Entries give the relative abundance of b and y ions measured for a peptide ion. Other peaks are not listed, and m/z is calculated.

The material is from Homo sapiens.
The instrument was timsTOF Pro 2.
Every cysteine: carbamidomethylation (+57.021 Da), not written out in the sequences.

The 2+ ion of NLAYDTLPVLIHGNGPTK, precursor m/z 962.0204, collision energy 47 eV
299.171,100% [b3]
402.235,46% [y4]
516.278,39% [y5]
573.299,63% [y6]
577.262,65% [b5]
678.309,54% [b6]
710.358,75% [y7]
791.393,53% [b7]
823.442,24% [y8]
888.446,56% [b8]
936.526,67% [y9]
987.515,53% [b9]
1035.595,36% [y10]
1132.647,28% [y11]
1245.731,30% [y12]
1346.779,24% [y13]
1350.742,31% [b12]
1461.806,31% [y14]
1624.869,39% [y15]

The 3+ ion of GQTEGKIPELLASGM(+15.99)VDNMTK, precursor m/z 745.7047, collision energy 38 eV
379.201,48% [y3]
456.202,34% [y8(2+)]
470.740,62% [b9(2+)]
527.282,100% [b10(2+)]
535.236,86% [y10(2+)]
601.294,44% [b6]
707.339,69% [y6]
714.378,29% [b7]
814.422,68% [b16(2+)]
854.375,49% [y7]
911.396,42% [y8]
940.473,52% [b9]
974.990,48% [y18(2+)]
998.428,46% [y9]
1053.557,34% [b10]
1069.465,47% [y10]
1166.642,39% [b11]
1182.549,26% [y11]
1237.679,28% [b12]
1295.633,48% [y12]

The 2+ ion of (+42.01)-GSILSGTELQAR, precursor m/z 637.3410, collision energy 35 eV
300.155,100% [b3]
500.271,68% [b5]
774.410,94% [y7]
861.442,34% [y8]
974.527,29% [y9]
1099.563,21% [b11]

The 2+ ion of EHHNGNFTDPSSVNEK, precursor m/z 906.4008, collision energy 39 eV
404.168,100% [b3]
760.384,81% [y7]
836.343,75% [b7]
976.458,61% [y9]
1052.418,27% [b9]
1123.527,45% [y10]

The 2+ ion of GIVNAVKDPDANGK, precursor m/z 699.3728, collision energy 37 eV
389.214,38% [y4]
455.261,44% [b5]
554.330,83% [b6]
601.294,82% [y6]
682.425,42% [b7]
716.321,82% [y7]
797.452,100% [b8]
844.416,42% [y8]
943.484,59% [y9]
1009.531,45% [b10]
1014.521,56% [y10]
1080.568,58% [b11]
1128.564,47% [y11]
1251.633,67% [b13]